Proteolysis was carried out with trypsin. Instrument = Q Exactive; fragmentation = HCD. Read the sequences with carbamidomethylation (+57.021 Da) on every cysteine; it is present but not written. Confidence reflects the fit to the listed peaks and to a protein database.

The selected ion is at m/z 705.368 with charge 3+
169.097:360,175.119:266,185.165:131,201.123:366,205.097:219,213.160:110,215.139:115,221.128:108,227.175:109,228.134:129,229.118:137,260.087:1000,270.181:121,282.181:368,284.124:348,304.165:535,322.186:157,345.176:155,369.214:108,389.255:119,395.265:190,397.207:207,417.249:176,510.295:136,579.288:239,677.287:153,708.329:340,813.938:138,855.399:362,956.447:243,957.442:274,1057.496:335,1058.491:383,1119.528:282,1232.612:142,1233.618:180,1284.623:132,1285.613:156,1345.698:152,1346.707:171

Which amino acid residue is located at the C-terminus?
R (arginine).

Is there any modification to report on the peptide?
No, none.

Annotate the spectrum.
b3 304.165, y8 isotope 1058.491, y6 855.399, y5 708.329, y8 1057.496, y7 isotope 957.442, y1 175.119, y7 956.447, y4 579.288, b2 205.097, b4 417.249, y2 322.186, y11 1284.623, int GIG 228.134, int GVI 270.181, a4 389.255

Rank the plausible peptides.
FGVIVGSGIGGITTFEEQFR
Posterior probability: 99%

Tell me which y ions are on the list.
y1, y2, y4, y5, y6, y7, y8 and y11.